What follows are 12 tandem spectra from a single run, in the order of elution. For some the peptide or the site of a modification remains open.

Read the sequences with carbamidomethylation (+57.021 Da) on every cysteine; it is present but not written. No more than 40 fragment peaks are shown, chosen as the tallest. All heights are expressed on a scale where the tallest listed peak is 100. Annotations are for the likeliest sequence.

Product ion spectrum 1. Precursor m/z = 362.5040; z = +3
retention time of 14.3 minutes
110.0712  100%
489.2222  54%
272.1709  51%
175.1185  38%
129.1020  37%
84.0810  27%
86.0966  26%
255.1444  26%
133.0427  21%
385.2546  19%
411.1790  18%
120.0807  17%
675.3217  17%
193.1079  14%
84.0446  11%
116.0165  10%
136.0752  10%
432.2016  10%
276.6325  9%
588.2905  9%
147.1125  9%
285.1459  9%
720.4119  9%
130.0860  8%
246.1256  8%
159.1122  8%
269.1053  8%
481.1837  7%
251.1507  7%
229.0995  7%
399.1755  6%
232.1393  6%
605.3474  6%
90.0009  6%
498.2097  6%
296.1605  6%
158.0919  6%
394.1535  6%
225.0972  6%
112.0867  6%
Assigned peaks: 175.1185 = y1 +R, 272.1709 = y2 +P, 432.2016 = y3 +C, 489.2222 = y4 +G, 588.2905 = y5 +V, 675.3217 = y6 +S, 411.1790 = b3 +CIH, 498.2097 = b4 +S, 158.0919 = y1-NH3, 255.1444 = y2-NH3, 133.0427 = a1, 246.1256 = a2, 225.0972 = internal HS, 251.1507 = internal IH, 86.0966 = immonium L/I, 110.0712 = immonium H, 112.0867 = immonium R-NH3
What it could be:
1. CIHSVGCPR	0.99
Monoisotopic mass: 1084.4906 Da

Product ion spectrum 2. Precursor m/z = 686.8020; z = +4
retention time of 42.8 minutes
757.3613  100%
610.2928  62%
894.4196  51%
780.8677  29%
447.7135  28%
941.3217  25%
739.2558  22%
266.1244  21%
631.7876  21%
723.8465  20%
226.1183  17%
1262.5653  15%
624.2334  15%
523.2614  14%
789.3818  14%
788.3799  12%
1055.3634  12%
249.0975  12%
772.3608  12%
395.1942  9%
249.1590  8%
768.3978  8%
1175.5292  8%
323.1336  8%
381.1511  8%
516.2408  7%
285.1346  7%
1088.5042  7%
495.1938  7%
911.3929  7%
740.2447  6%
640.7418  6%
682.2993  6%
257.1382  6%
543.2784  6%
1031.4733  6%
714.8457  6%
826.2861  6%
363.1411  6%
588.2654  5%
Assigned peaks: 523.2614 = y5, 610.2928 = y6 +S, 757.3613 = y7 +F, 894.4196 = y8 +H, 447.7135 = y8++, 1031.4733 = y9 +H, 516.2408 = y9++, 1088.5042 = y10 +G, 1175.5292 = y11 +S, 588.2654 = y11++, 1262.5653 = y12 +S, 631.7876 = y12++, 723.8465 = y14++ +AL, 780.8677 = y15++ +N, 266.1244 = b2 +HQ, 381.1511 = b3 +D, 495.1938 = b4 +N, 624.2334 = b5 +E, 739.2558 = b6 +D, 941.3217 = b8 +SD, 1055.3634 = b9 +N, 714.8457 = y14-H2O++, 772.3608 = y15-NH3++, 249.0975 = b2-NH3, 363.1411 = b3-H2O, 640.7418 = b11-NH3++, 682.2993 = parent-NH3++++, 257.1382 = internal HF-CO, 285.1346 = internal HF
What it could be:
1. HQDNEDSDNKNALSSGHHFSGSFGR with an M+1 precursor	0.99
Monoisotopic mass: 2742.1767 Da

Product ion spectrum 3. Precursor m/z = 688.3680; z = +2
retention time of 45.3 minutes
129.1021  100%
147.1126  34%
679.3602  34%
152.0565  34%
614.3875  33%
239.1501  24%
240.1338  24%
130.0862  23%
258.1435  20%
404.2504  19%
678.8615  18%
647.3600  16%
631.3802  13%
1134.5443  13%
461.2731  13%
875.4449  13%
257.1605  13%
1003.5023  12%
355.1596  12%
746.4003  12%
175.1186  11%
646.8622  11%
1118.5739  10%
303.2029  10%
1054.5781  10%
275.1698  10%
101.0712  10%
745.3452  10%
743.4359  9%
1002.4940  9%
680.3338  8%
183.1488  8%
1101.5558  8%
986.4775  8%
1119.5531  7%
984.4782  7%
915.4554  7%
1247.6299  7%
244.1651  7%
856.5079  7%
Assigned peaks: 147.1126 = y1 +K, 275.1698 = y2 +Q, 461.2731 = y4 +SV, 631.3802 = y6 +GI, 746.4003 = y7 +N[Deamidated], 875.4449 = y8 +E, 1003.5023 = y9 +Q, 1134.5443 = y10 +M, 1247.6299 = y11 +L, 745.3452 = b6, 915.4554 = b8 +GI, 1002.4940 = b9 +S, 1101.5558 = b10 +V, 129.1021 = y1-H2O, 130.0862 = y1-NH3, 257.1605 = y2-H2O, 258.1435 = y2-NH3, 986.4775 = y9-NH3, 984.4782 = b9-H2O, 679.3602 = parent-H2O++, 101.0712 = immonium Q
What it could be:
1. KLMQEN[Deamidated]GISVQK	0.99
Monoisotopic mass: 1374.7177 Da

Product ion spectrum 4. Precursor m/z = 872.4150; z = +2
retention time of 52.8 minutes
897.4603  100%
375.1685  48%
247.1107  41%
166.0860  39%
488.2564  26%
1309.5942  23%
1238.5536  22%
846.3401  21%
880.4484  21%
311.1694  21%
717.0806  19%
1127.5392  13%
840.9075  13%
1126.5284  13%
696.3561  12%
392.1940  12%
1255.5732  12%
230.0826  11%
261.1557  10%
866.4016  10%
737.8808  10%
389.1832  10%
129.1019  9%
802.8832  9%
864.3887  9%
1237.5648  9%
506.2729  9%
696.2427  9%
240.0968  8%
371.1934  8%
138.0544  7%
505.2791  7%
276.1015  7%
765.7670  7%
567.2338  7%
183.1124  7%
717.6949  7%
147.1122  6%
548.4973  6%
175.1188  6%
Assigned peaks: 147.1122 = y1 +K, 261.1557 = y2 +N, 392.1940 = y3 +M, 505.2791 = y4 +I, 897.4603 = y8, 1126.5284 = y11 +GGD, 1255.5732 = y12 +E, 247.1107 = b2 +VM[Oxidation], 375.1685 = b3 +Q, 488.2564 = b4 +L, 1238.5536 = b12, 129.1019 = y1-H2O, 1237.5648 = y12-H2O, 183.1124 = b2-CH4SO, 311.1694 = b3-CH4SO, 276.1015 = internal M[Oxidation]Q, 371.1934 = internal QLE, 389.1832 = internal M[Oxidation]QL, 506.2729 = internal PGHTI, 1127.5392 = y11 isotope
What it could be:
1. VM[Oxidation]QLEGGDPGHTIMNK with an M+1 precursor	0.99
Monoisotopic mass: 1741.8127 Da

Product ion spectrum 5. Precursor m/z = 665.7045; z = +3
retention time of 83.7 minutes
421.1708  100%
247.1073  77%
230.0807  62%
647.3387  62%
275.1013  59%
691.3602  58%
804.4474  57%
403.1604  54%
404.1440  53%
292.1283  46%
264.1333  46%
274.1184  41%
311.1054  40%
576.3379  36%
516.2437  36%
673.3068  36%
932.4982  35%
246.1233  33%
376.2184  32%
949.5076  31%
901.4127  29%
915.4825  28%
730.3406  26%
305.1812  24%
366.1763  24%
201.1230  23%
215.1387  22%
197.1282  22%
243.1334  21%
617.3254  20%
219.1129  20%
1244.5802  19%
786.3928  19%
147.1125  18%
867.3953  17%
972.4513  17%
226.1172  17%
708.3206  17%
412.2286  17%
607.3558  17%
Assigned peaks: 147.1125 = y1 +K, 305.1812 = y3 +GT, 376.2184 = y4 +A, 576.3379 = y6 +SL, 691.3602 = y7 +D, 804.4474 = y8 +L, 932.4982 = y9 +Q, 607.3558 = b5, 949.5076 = b8 +VNE, 915.4825 = y9-NH3, 366.1763 = internal DLH
What it could be:
1. LKDLHVNELQLDSLAGTK with an M+1 precursor	0.99
Monoisotopic mass: 1993.0844 Da

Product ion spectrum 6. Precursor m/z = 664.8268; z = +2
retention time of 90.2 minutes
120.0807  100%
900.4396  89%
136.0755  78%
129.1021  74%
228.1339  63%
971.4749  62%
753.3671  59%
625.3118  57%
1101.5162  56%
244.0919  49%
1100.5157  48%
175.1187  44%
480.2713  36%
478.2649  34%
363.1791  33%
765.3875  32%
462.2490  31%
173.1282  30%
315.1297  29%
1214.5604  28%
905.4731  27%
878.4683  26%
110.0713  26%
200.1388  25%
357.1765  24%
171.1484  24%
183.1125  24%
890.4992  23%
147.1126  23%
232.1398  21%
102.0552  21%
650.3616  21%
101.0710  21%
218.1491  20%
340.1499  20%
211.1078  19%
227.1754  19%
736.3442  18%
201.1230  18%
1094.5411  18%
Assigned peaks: 175.1187 = y1 +R, 232.1398 = y2 +G, 363.1791 = y3 +M, 462.2490 = y4 +V, 625.3118 = y5 +Y, 753.3671 = y6 +Q, 900.4396 = y7 +F, 971.4749 = y8 +A, 1100.5157 = y9 +E, 1214.5604 = y10 +N, 228.1339 = b2 +IN, 357.1765 = b3 +E, 736.3442 = y6-NH3, 211.1078 = b2-NH3, 340.1499 = b3-NH3, 200.1388 = a2, 244.0919 = internal NE, 315.1297 = internal NEA, 101.0710 = immonium Q, 102.0552 = immonium E, 120.0807 = immonium F, 136.0755 = immonium Y, 1101.5162 = y9 isotope
What it could be:
1. INEAFQYVMGR with an M+1 precursor	0.99
Monoisotopic mass: 1326.6391 Da

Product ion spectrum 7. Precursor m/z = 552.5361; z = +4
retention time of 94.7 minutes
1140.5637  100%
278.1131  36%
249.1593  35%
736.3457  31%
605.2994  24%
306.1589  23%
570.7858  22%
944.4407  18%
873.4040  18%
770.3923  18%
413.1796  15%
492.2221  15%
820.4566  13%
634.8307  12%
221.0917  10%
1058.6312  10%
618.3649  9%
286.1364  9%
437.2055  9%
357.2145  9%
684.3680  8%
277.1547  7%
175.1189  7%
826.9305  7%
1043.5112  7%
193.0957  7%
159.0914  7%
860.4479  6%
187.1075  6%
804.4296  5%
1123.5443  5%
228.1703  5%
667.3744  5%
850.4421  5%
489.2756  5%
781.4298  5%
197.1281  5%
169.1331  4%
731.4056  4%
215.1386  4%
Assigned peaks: 175.1189 = y1 +R, 306.1589 = y2 +M, 492.2221 = y4 +GE, 605.2994 = y5 +I, 736.3457 = y6 +M, 873.4040 = y7 +H, 437.2055 = y7++, 944.4407 = y8 +A, 1043.5112 = y9 +V, 1140.5637 = y10 +P, 570.7858 = y10++, 634.8307 = y11++ +K, 684.3680 = y12++ +V, 770.3923 = y14++ +GD, 826.9305 = y15++ +I, 277.1547 = b2 +IY, 1123.5443 = y10-NH3, 249.1593 = a2, 169.1331 = internal PV-CO, 193.0957 = internal YG-CO, 197.1281 = internal PV, 221.0917 = internal YG, 228.1703 = internal VK, 278.1131 = internal YGG
What it could be:
1. IYGGYIGDVKPVAHMIGEMR with an M+1 precursor	0.99
Monoisotopic mass: 2205.1075 Da

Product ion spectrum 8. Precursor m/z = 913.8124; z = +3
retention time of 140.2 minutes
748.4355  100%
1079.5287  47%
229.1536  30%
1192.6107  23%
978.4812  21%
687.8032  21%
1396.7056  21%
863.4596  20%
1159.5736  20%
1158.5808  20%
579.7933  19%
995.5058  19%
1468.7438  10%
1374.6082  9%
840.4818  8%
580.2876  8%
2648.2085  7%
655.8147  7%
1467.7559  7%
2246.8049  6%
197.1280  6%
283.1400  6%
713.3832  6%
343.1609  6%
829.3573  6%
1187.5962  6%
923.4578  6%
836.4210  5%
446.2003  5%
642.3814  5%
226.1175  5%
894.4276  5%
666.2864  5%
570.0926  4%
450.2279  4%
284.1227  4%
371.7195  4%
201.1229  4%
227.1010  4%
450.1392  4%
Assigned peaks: 748.4355 = y6, 863.4596 = y7 +D, 978.4812 = y8 +D, 1079.5287 = y9 +T, 1192.6107 = y10 +I, 1396.7056 = y12 +GF, 1467.7559 = y13 +A, 343.1609 = b3 +VDQ, 713.3832 = b6 +LKE, 995.5058 = b9 +PGQ, 1158.5808 = b10 +Y, 579.7933 = b10++, 201.1229 = internal VT, 227.1010 = internal EP, 283.1400 = internal PGQ, 284.1227 = internal EPG, 446.2003 = internal PGQY
What it could be:
1. VDQLKEPGQYIAGFITDDPYLVTR with an M+1 precursor	0.90
Monoisotopic mass: 2737.3963 Da

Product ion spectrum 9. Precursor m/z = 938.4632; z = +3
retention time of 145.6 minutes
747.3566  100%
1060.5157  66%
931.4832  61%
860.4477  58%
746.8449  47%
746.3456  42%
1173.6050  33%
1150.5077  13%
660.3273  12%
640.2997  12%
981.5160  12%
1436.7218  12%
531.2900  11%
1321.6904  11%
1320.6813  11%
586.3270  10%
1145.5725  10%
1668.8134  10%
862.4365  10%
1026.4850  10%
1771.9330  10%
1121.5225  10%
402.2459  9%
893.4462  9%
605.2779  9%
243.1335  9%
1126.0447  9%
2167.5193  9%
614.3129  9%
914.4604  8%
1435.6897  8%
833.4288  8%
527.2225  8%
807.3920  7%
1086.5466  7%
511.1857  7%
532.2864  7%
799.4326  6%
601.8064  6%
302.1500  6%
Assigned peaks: 402.2459 = y3 +LNR, 531.2900 = y4 +E, 660.3273 = y5 +E, 747.3566 = y6 +S, 860.4477 = y7 +I, 931.4832 = y8 +A, 1060.5157 = y9 +E, 1173.6050 = y10 +L, 1320.6813 = y11 +F, 1435.6897 = y12 +D, 981.5160 = b8, 746.3456 = b12++, 914.4604 = y8-NH3, 614.3129 = b10-H2O++, 243.1335 = internal LE, 511.1857 = internal YTMD, 527.2225 = internal PEHY, 746.8449 = b12++ isotope, 1321.6904 = y11 isotope
What it could be:
1. NVKPEHYLYTMDFLEAISEELNR with an M+2 precursor	0.98
Monoisotopic mass: 2810.3585 Da

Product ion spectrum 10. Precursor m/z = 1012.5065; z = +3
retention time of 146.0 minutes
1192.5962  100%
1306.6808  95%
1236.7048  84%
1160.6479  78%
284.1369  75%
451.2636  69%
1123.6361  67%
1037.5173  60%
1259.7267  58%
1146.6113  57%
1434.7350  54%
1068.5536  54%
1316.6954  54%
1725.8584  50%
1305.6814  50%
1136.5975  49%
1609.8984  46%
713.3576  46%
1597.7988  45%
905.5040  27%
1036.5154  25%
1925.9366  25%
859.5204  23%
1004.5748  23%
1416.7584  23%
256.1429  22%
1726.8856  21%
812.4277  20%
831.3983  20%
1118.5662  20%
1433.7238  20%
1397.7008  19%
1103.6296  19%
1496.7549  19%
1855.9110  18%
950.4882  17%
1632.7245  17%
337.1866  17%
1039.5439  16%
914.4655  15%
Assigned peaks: 451.2636 = y3 +YIR, 713.3576 = y5 +FD, 812.4277 = y6 +V, 1036.5154 = y8 +SH, 1192.5962 = y10 +GV, 1305.6814 = y11 +L, 1118.5662 = y19++, 1037.5173 = y8 isotope, 1306.6808 = y11 isotope
What it could be:
1. GENNPWVTPIAEQYQLGVSHVFDYIR with an M+3 precursor	0.60
2. GENNPWVTPIAEQYQ[Deamidated]LGVSHVFDYIR with an M+2 precursor	0.25
3. something else	0.15

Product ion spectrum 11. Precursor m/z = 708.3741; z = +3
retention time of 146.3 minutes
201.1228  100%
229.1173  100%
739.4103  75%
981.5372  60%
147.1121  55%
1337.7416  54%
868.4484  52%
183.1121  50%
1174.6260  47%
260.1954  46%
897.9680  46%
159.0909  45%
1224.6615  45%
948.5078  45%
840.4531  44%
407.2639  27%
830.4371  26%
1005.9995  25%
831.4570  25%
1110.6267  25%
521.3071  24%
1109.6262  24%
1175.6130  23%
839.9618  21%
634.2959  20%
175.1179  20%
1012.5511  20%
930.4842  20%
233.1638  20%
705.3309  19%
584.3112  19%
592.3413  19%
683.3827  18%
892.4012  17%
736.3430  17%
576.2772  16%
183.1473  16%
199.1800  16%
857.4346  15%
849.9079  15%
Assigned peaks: 147.1121 = y1 +K, 260.1954 = y2 +L, 407.2639 = y3 +F, 521.3071 = y4 +N, 592.3413 = y5 +A, 739.4103 = y6 +F, 868.4484 = y7 +E, 981.5372 = y8 +L, 1109.6262 = y9 +K, 1224.6615 = y10 +D, 1337.7416 = y11 +L, 840.4531 = y15++, 229.1173 = b2 +ID, 201.1228 = a2, 1110.6267 = y9 isotope
What it could be:
1. IDTNGN[Deamidated]GLLDKLEFANFLK	0.60
2. IDTN[Deamidated]GNGLLDKLEFANFLK	0.30

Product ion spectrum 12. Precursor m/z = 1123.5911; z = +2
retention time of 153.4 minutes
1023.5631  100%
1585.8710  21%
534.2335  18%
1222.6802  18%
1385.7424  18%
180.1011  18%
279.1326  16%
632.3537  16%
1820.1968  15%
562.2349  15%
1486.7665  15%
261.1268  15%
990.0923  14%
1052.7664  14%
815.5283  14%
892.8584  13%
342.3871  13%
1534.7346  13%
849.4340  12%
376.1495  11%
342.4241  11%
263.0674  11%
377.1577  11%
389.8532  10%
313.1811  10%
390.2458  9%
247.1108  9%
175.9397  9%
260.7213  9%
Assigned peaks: 632.3537 = y6, 1023.5631 = y9 +PFF, 261.1268 = b2 +IM[Oxidation], 376.1495 = b3 +D, 562.2349 = b4 +W
What it could be:
1. IM[Oxidation]DWVVTYVVPFFGLDSLK with an M+1 precursor	0.80
2. something else	0.20

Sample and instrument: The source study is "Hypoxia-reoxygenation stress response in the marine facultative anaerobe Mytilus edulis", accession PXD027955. Sampled organism(s): Mytilus edulis. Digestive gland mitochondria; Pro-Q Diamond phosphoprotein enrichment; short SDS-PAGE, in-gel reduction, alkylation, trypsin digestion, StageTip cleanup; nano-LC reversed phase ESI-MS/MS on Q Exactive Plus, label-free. Sample details: material: digestive gland mitochondria; extract: phosphoprotein enrichment; treatment: hypoxia-reoxygenation (10 min anoxia, 15 min reoxygenation). The protease used was trypsin.